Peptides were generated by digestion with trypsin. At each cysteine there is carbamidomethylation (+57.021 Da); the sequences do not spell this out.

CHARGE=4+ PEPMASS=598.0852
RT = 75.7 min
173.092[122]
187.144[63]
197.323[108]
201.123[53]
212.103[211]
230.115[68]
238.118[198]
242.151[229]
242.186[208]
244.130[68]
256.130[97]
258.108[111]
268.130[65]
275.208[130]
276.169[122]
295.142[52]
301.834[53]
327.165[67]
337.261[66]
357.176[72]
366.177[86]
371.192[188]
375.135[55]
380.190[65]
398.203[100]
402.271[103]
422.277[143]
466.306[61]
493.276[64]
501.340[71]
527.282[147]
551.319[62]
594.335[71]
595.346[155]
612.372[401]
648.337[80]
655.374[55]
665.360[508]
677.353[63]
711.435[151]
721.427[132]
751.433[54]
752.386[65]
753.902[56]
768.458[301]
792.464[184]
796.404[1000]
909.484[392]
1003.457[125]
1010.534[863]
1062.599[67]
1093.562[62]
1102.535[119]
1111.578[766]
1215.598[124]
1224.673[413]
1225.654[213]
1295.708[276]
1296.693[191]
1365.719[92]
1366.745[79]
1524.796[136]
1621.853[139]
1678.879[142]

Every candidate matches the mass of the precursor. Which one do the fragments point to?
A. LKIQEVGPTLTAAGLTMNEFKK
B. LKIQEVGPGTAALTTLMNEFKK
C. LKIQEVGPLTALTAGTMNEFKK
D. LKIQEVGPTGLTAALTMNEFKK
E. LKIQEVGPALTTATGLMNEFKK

B.

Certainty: secure
Annotation:
- internal TA, 173.092
- internal GPG, 212.103
- internal GTA, 230.115
- internal PGT-H2O, 238.118
- internal IQ, 242.151
- b2, 242.186
- internal TAA, 244.130
- internal PGT, 256.130
- internal QE, 258.108
- y2, 275.208
- internal FK, 276.169
- internal PGTA, 327.165
- b3-H2O, 337.261
- internal QEV, 357.176
- y9+++, 371.192
- internal MNE, 375.135
- internal PGTAA, 398.203
- y3, 422.277
- b4-NH3, 466.306
- y4, 551.319
- b5-NH3, 595.346
- b5, 612.372
- y5-NH3, 648.337
- y5, 665.360
- b6, 711.435
- b7-NH3, 751.433
- y14-H2O++, 753.902
- b7, 768.458
- y6, 796.404
- y7, 909.484
- y8, 1010.534
- y9-H2O, 1093.562
- y9, 1111.578
- y10, 1224.673
- y11, 1295.708
- y12, 1366.745
- y14, 1524.796
- y15, 1621.853
- y16, 1678.879